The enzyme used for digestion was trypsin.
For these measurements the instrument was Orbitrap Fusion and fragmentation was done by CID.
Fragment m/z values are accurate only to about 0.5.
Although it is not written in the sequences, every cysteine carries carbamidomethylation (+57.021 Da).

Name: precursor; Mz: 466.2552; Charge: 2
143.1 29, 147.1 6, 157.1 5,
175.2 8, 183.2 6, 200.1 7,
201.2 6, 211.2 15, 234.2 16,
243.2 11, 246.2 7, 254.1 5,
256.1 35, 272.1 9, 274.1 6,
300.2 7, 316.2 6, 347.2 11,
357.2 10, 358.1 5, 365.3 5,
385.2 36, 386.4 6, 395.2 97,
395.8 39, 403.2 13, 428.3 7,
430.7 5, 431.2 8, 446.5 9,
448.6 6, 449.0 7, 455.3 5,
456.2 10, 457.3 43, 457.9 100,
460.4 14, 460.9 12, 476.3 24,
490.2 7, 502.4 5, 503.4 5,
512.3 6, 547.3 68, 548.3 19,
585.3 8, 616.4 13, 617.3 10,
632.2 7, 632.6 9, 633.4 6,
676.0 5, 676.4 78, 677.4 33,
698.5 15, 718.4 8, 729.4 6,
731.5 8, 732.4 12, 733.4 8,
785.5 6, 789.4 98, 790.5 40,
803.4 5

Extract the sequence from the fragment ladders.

In neutral form, the 2+ precursor at m/z 466.2552 has a mass of 930.496 Da.

y series, read from the C-terminus, starting from water plus a proton (19.018):
y1 147.1: +128.1 = K/Q
y2 234.2: +87.1 = S
y3 347.2: +113.0 = L/I
y4 476.3: +129.1 = E
y5 547.3: +71.0 = A
y6 676.4: +129.1 = E
y7 789.4: +113.0 = L/I
From: last y ion; to: whole peptide (MH+); difference: 142.1 = maybe A + A

The b series goes from the N-terminus, and its starting value is a proton (1.007):
b2 143.1: +142.1 = maybe A + A
b3 256.1: +113.0 = L/I
b4 385.2: +129.1 = E
b5 456.2: +71.0 = A
b6 585.3: +129.1 = E
b7 698.5: +113.2 = L/I
b8 785.5: +87.0 = S
Between the last b ion and the whole peptide (MH+ - H2O): 128.0 = K/Q

From these steps alone: <gap 142.1>LEAELS(K/Q). Each L may be isoleucine.

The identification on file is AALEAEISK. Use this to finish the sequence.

142.1 = AA (calculated 142.074)
Calculated mass 930.502 Da; observed 930.496 Da.

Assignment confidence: 0.99
Labelled peaks: 143.1 is b2, 147.1 is y1, 234.2 is y2, 256.1 is b3, 347.2 is y3, 357.2 is a4, 385.2 is b4, 386.4 is b4 M+1, 395.2 is y7(2+), 428.3 is a5, 430.7 is y8(2+), 456.2 is b5, 457.3 is parent-H2O(2+), 476.3 is y4, 547.3 is y5, 548.3 is y5 M+1, 585.3 is b6, 676.4 is y6, 677.4 is y6 M+1, 698.5 is b7, 785.5 is b8, 789.4 is y7, 790.5 is y7 M+1